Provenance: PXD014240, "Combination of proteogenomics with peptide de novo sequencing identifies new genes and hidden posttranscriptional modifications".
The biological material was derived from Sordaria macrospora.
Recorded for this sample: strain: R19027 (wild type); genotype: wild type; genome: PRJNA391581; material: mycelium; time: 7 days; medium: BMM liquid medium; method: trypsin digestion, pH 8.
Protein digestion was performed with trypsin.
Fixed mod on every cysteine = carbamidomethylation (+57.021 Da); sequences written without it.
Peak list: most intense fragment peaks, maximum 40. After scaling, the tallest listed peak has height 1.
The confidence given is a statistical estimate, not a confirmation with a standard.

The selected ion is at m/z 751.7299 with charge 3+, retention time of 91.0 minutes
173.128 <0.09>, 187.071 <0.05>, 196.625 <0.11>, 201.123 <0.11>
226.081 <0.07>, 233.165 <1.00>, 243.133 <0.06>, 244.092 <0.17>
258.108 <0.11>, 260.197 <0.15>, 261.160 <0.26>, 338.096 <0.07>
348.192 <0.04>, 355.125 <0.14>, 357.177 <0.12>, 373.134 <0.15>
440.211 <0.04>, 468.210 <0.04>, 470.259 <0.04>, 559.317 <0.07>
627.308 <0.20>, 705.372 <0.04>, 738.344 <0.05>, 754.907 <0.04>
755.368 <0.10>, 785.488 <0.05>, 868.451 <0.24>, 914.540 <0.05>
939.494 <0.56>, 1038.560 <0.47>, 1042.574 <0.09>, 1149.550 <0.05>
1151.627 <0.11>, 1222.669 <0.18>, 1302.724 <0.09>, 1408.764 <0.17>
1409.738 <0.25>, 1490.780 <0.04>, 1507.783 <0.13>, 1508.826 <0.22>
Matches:
#1 FIENEIVGEALVALQHDDLK 0.99
Formula: C101H161N25O33; Protein: Uncharacterized protein (SMACR_01890, A0A8S8ZX18); Residues: 90-109; Taxon: Sordaria macrospora; Precursor neutral mass: 2252.168 Da; Order not fixed by the main ion series: F1-I2, E3-I6, G8-E9, H16-D18, L19-K20
Marked peaks:
173.128 <0.09> <unknown>, 187.071 <0.05> <GE internal>, 196.625 <0.11> <unknown>, 201.123 <0.11> <unknown>
226.081 <0.07> <EN-H2O internal>, 233.165 <1.00> <a2>, 243.133 <0.06> <IE internal>, 244.092 <0.17> <EN internal>
258.108 <0.11> <GEA internal>, 260.197 <0.15> <y2>, 261.160 <0.26> <b2>, 338.096 <0.07> <unknown>
348.192 <0.04> <unknown>, 355.125 <0.14> <ENE-H2O internal>, 357.177 <0.12> <IEN internal>, 373.134 <0.15> <ENE internal>
440.211 <0.04> <unknown>, 468.210 <0.04> <unknown>, 470.259 <0.04> <unknown>, 559.317 <0.07> <unknown>
627.308 <0.20> <y5>, 705.372 <0.04> <unknown>, 738.344 <0.05> <y6-NH3>, 754.907 <0.04> <unknown>
755.368 <0.10> <y6>, 785.488 <0.05> <unknown>, 868.451 <0.24> <y7>, 914.540 <0.05> <unknown>
939.494 <0.56> <y8>, 1038.560 <0.47> <y9>, 1042.574 <0.09> <unknown>, 1149.550 <0.05> <unknown>
1151.627 <0.11> <y10>, 1222.669 <0.18> <y11>, 1302.724 <0.09> <unknown>, 1408.764 <0.17> <y13>
1409.738 <0.25> <unknown>, 1490.780 <0.04> <y14-NH3>, 1507.783 <0.13> <y14>, 1508.826 <0.22> <unknown>